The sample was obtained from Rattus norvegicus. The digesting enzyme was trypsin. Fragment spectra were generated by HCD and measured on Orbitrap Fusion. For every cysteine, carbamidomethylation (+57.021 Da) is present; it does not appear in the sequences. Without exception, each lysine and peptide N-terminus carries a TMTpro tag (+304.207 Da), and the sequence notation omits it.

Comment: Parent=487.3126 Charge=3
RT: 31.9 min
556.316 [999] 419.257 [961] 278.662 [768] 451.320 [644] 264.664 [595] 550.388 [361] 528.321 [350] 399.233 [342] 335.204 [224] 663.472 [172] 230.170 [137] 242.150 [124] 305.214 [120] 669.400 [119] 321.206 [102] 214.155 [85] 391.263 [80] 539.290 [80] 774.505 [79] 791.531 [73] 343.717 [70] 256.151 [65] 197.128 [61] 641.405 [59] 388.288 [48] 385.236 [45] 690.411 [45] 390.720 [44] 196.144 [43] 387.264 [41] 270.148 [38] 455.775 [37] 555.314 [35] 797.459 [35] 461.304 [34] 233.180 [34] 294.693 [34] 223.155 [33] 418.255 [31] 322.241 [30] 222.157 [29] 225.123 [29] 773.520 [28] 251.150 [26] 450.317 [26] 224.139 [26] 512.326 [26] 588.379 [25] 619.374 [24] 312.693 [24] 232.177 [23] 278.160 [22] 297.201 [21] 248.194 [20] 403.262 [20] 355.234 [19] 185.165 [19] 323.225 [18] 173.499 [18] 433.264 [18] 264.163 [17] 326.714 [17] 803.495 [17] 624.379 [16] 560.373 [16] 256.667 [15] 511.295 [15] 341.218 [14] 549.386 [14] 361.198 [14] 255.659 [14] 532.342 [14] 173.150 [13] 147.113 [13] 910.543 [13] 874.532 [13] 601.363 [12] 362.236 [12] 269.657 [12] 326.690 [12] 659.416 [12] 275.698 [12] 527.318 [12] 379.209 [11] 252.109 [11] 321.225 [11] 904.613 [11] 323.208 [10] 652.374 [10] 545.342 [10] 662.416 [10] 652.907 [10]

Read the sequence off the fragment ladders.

Precursor m/z 487.3126 at 3+ works out to 1458.916 Da neutral mass.

y series, C-terminal residue first, counted from water plus a proton (19.018):
y1 451.320: +432.302 = K(+304.21)
y2 550.388: +99.068 = V
y3 663.472: +113.084 = L/I
y4 791.531: +128.059 = Q
y5 904.613: +113.082 = L/I
What remains between the final y ion and the whole peptide (MH+)? 555.31 = a gap consistent with H + N, after taking off the terminal +304.21

In the b series, reading runs from the N-terminus and begins at a proton (1.007):
b1 419.257: +418.250 = N with the terminal +304.21
b2 556.316: +137.059 = H
b3 669.400: +113.084 = L/I
b4 797.459: +128.059 = Q
b5 910.543: +113.084 = L/I
Difference between MH+ less water and the last b ion: 531.37 = a gap consistent with K(+304.21) + V

The matching peptide is NHIQLVK; 1458.917 Da is its calculated mass. The masses do not tell L from I, so that choice is not read from the ladders.

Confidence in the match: 99%
Peak labels: 214.155 int IQ-CO; 223.155 int HI-CO; 242.150 int IQ; 251.150 int HI; 269.657 b2-H2O++; 270.148 b2-NH3++; 275.698 y2++; 278.662 b2++; 305.214 tag ion; 326.690 b3-NH3++; 335.204 b3++; 341.218 int QLV; 355.234 int IQL; 379.209 int HIQ; 390.720 b4-NH3++; 391.263 a1; 399.233 b4++; 419.257 b1; 451.320 y1; 455.775 b5++; 528.321 a2; 539.290 b2-NH3; 550.388 y2; 556.316 b2; 641.405 a3; 652.374 b3-NH3; 663.472 y3; 669.400 b3; 773.520 y4-H2O; 774.505 y4-NH3; 791.531 y4; 797.459 b4; 904.613 y5; 910.543 b5